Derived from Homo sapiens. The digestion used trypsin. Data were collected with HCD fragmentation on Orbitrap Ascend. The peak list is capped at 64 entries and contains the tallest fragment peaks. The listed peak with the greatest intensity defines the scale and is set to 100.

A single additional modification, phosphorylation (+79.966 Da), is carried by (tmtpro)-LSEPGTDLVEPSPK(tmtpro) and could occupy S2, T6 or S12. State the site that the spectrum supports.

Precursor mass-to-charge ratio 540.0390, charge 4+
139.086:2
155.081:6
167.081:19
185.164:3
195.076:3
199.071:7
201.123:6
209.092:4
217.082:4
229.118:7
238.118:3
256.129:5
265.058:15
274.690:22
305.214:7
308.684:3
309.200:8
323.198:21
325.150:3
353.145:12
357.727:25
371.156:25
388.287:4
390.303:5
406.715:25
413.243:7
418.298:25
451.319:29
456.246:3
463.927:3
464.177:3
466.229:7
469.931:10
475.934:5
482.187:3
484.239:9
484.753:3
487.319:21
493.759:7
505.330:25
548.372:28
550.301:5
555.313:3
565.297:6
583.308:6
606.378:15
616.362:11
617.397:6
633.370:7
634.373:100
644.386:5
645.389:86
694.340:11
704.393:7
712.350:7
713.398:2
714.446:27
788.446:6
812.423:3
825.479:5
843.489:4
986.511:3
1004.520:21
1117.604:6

Localized to S12: (tmtpro)-LSEPGTDLVEPS(ph)PK(tmtpro). The fragment evidence, y4++ at 406.715, b7+ at 1004.520 and b8+ at 1117.604, agrees with S12 but not with T6. A modification at S12 accounts for y4++ at 406.715, b2+ at 505.330 and b3+ at 634.373, whereas one at S2 does not.

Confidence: confident, 99%
Fragment annotation:
internal PG 155.081
internal SE-H2O 199.071
internal DL-CO 201.123
internal SE 217.082
internal DL 229.118
internal PGT-H2O 238.118
internal PGT 256.129
internal PS(ph) 265.058
y2++ 274.690
cleaved tag 305.214
y3-H3PO4++ 309.200
y4-H3PO4++ 357.727
internal SEPG 371.156
a1+ 390.303
y4++ 406.715
b1+ 418.298
y1+ 451.319
internal PGTDL 484.239
b2-H2O+ 487.319
b2+ 505.330
y2+ 548.372
internal PGTDLV 583.308
a3+ 606.378
b3-H2O+ 616.362
y3-H3PO4+ 617.397
b3+ 634.373
y11-H3PO4++ 713.398
y4-H3PO4+ 714.446
b5+ 788.446
y4+ 812.423
y5-H3PO4+ 843.489
b7-H2O+ 986.511
b7+ 1004.520
b8+ 1117.604